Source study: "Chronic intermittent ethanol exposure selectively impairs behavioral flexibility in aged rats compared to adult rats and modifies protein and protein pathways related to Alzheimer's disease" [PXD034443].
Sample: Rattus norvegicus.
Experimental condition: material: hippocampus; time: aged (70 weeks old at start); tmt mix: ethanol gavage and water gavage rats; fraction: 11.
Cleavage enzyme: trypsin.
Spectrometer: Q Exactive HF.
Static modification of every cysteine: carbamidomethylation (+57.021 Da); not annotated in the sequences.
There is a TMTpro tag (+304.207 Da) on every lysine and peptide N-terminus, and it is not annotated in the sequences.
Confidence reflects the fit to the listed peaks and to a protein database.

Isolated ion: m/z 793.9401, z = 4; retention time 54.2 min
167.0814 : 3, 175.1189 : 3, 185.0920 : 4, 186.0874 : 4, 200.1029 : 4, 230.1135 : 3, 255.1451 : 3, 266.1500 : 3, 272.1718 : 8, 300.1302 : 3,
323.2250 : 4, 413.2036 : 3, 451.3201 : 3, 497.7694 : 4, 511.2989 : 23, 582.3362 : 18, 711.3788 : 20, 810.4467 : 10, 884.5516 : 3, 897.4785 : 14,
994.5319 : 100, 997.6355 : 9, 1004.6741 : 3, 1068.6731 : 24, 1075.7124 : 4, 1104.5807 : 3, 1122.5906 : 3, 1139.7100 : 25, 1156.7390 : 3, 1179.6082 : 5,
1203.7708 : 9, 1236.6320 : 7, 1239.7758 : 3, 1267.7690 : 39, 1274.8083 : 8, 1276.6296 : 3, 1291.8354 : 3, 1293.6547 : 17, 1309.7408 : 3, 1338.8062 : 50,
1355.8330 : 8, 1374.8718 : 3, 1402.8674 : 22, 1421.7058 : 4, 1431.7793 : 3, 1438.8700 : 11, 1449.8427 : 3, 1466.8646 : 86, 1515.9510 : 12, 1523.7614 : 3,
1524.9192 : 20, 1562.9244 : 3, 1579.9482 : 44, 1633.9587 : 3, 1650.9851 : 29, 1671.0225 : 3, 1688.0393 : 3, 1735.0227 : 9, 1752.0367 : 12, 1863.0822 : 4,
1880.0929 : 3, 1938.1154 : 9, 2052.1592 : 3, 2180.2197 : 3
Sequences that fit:
1. KM(ox)LAAQAQLATQGGGQPSVEAPAAPR - 99%
Modifications: oxidation on M2; Formula: C124[13C]14H232N36[15N]4O42S; Calculated mass: 3171.7320 Da; Error: -0.2 ppm; Matched intensity: 88%; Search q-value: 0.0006; Species: Rattus norvegicus; Observed mass: 3171.731 Da
Fragment assignments:
167.0814 : 3 <int. PS-H2O>, 175.1189 : 3 <y1>, 185.0920 : 4 <int. PS>, 186.0874 : 4 <int. QG>, 200.1029 : 4 <int. AQ>, 230.1135 : 3 <int. TQ>, 255.1451 : 3 <y2-NH3>, 266.1500 : 3 <n/a>, 272.1718 : 8 <y2>, 300.1302 : 3 <int. QGGG>,
323.2250 : 4 <n/a>, 413.2036 : 3 <int. PSVE>, 451.3201 : 3 <n/a>, 497.7694 : 4 <y10++>, 511.2989 : 23 <y5>, 582.3362 : 18 <y6>, 711.3788 : 20 <y7>, 810.4467 : 10 <y8>, 884.5516 : 3 <b2>, 897.4785 : 14 <y9>,
994.5319 : 100 <y10>, 997.6355 : 9 <b3>, 1004.6741 : 3 <b4-CH4SO>, 1068.6731 : 24 <b4>, 1075.7124 : 4 <b5-CH4SO>, 1104.5807 : 3 <y11-H2O>, 1122.5906 : 3 <y11>, 1139.7100 : 25 <b5>, 1156.7390 : 3 <n/a>, 1179.6082 : 5 <y12>,
1203.7708 : 9 <b6-CH4SO>, 1236.6320 : 7 <y13>, 1239.7758 : 3 <a6>, 1267.7690 : 39 <b6>, 1274.8083 : 8 <b7-CH4SO>, 1276.6296 : 3 <y14-NH3>, 1291.8354 : 3 <n/a>, 1293.6547 : 17 <y14>, 1309.7408 : 3 <n/a>, 1338.8062 : 50 <b7>,
1355.8330 : 8 <n/a>, 1374.8718 : 3 <n/a>, 1402.8674 : 22 <b8-CH4SO>, 1421.7058 : 4 <y15>, 1431.7793 : 3 <n/a>, 1438.8700 : 11 <a8>, 1449.8427 : 3 <b8-NH3>, 1466.8646 : 86 <b8>, 1515.9510 : 12 <b9-CH4SO>, 1523.7614 : 3 <n/a>,
1524.9192 : 20 <n/a>, 1562.9244 : 3 <b9-NH3>, 1579.9482 : 44 <b9>, 1633.9587 : 3 <b10-NH3>, 1650.9851 : 29 <b10>, 1671.0225 : 3 <n/a>, 1688.0393 : 3 <b11-CH4SO>, 1735.0227 : 9 <n/a>, 1752.0367 : 12 <b11>, 1863.0822 : 4 <n/a>,
1880.0929 : 3 <b12>, 1938.1154 : 9 <n/a>, 2052.1592 : 3 <n/a>, 2180.2197 : 3 <n/a>